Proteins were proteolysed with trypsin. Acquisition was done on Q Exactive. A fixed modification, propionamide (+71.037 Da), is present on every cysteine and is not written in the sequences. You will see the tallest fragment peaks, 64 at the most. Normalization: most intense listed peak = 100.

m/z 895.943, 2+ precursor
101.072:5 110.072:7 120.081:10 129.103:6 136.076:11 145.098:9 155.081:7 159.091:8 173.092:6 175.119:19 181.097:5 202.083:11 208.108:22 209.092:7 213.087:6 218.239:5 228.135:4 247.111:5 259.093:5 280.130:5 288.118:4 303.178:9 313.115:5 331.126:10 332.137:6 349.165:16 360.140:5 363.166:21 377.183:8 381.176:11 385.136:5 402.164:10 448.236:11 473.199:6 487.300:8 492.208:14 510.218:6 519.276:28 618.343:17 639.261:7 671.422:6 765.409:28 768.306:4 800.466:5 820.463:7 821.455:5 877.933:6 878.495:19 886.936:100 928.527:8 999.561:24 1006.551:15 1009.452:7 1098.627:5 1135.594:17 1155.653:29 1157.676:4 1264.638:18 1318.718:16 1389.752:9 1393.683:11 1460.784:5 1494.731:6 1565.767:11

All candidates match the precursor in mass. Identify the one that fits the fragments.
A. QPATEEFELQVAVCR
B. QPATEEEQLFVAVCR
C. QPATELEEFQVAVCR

Answer: B
Number of matched b and y ions: 10 for A, 13 for B and 9 for C.

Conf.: 0.99
Matched peaks: 101.072 a(1), 120.081 F immonium, 145.098 internal-AT-28, 155.081 internal-AT-18, 173.092 internal-AT, 175.119 y(1), 208.108 b(2)-18, 209.092 b(2)-17, 259.093 internal-EE, 280.130 b(3)-17, 332.137 y(2)-17, 349.165 y(2), 360.140 internal-TEE, 381.176 b(4)-17, 448.236 y(3), 510.218 b(5)-17, 519.276 y(4), 618.343 y(5), 639.261 b(6)-17, 765.409 y(6), 768.306 b(7)-17, 878.495 y(7), 886.936 p-18^2+, 1006.551 y(8), 1009.452 b(9)-17, 1135.594 y(9), 1264.638 y(10), 1393.683 y(11), 1494.731 y(12), 1565.767 y(13)